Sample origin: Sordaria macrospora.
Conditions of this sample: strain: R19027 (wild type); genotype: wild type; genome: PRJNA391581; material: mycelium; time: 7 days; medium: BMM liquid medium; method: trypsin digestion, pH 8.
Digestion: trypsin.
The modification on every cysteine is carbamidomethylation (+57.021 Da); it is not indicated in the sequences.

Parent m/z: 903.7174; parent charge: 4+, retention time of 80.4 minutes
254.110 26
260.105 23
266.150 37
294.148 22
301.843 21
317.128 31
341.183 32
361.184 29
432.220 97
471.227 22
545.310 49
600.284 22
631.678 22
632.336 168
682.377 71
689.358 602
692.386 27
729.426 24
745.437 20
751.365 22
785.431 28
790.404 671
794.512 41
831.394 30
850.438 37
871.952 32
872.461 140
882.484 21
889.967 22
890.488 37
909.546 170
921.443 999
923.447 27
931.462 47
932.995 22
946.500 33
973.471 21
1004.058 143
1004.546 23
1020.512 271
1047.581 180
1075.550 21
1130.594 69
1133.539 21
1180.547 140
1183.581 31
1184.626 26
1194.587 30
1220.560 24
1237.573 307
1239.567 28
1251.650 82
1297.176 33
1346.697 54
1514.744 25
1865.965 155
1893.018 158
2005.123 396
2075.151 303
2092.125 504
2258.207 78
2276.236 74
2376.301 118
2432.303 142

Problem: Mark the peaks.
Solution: int CV at 260.105; int VGC at 317.128; int PDK at 341.183; y_3 at 361.184; y_4 at 432.220; y_5 at 545.310; int PSVGCV at 600.284; y_6 at 632.336; int PDKLID at 682.377; y_7 at 689.358; y_8 at 790.404; b_7 at 794.512; b_16++ at 882.484; b_8 at 909.546; y_9 at 921.443; b_17++ at 946.500; y_10 at 1020.512; y_11 at 1180.547; y_12-NH3 at 1220.560; y_12 at 1237.573; b_18 at 2005.123; b_19-NH3 at 2075.151; b_19 at 2092.125; b_21-H2O at 2258.207; b_21 at 2276.236; b_23 at 2432.303

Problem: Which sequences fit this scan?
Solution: KVPDKLIDPSSVSHIFQISPSVGCVMTGSIADAR
Match probability: 99%

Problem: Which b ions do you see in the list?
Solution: b7, b8, b16, b17, b18, b19, b21 and b23.

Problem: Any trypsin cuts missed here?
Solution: Yes, 2: after K1 and K5.

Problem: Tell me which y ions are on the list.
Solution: y3, y4, y5, y6, y7, y8, y9, y10, y11 and y12.

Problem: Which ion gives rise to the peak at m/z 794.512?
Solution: mz=794.512; ion=b_7; description=the first 7 residues (KVPDKLI), charge 1+